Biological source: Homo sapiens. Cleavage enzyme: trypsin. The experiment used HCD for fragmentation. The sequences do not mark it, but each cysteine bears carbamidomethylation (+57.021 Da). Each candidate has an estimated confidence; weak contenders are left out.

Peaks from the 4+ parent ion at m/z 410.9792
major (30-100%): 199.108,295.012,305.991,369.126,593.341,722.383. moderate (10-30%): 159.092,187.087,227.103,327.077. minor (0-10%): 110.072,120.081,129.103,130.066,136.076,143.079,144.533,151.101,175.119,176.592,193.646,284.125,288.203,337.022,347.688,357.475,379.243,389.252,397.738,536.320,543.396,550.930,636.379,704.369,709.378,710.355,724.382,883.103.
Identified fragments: 593.341 -> y5, 722.383 -> y6, 199.108 -> internal PE-28, 227.103 -> internal PE, 159.092 -> imm(W), 709.378 -> b6, 175.119 -> y1, 704.369 -> y6-18, 389.252 -> y3, 284.125 -> internal PEG, 120.081 -> imm(F), 536.320 -> y4, 110.072 -> imm(H), 288.203 -> y2
Putative peptide: KHGSLWLPEGFTLR (99%)
Calculated monoisotopic mass: 1639.8835 Da | Error: +2.6 ppm | Protein: Neurogenic locus notch homolog protein 2 (NOTCH2, Q04721) | Taxon: Homo sapiens | Order not fixed by the main ion series: K1-W6, L7-P8